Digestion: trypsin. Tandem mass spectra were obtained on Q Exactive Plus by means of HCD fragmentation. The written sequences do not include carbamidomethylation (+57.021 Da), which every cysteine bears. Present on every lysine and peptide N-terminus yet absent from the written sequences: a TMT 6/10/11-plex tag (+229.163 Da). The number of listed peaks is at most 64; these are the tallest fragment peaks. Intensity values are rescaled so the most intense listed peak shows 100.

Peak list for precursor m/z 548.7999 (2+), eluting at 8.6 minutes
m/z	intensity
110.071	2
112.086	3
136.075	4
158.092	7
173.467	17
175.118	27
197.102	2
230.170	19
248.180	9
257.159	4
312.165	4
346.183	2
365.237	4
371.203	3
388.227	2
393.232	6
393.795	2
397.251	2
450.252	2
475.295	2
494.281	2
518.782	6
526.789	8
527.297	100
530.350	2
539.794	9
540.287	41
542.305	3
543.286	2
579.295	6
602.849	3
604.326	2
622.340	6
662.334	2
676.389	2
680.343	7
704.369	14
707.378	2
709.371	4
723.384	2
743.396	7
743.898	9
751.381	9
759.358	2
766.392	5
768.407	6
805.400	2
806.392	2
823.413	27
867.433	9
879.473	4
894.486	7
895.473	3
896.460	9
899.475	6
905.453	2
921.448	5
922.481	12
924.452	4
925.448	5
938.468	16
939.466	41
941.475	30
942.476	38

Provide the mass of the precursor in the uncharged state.
1095.585 Da, where the mass equals 2 times (m/z − 1.00728).

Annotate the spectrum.
* 112.086 = Imm-R-NH3
* 136.075 = Imm-Y
* 158.092 = y1-NH3+
* 175.118 = y1+
* 230.170 = tag ion
* 257.159 = y2-NH3+
* 365.237 = a1+
* 371.203 = y4-NH3+
* 388.227 = y4+
* 393.232 = b1+
* 494.281 = b2+
* 539.794 = precursor-H2O++
* 540.287 = precursor-NH3++
* 604.326 = b3-H2O+
* 622.340 = b3+
* 704.369 = y7+
* 709.371 = b4+
* 766.392 = b5+
* 805.400 = b6-H2O+
* 806.392 = b6-NH3+
* 823.413 = b6+
* 894.486 = a7+
* 905.453 = b7-NH3+
* 922.481 = b7+

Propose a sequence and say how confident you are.
YTQSGGVR (confident)

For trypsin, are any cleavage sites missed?
None were missed.

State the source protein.
Proteasome subunit alpha type (CTHT_0069850, G0SHF6, Chaetomium thermophilum), residues 121 to 128.

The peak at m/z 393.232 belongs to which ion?
m/z 393.232: b1+, the first residue (Y), charge 1+.

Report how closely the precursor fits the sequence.
The theoretical value, m/z 548.8011, yields a relative error of -2.1 ppm.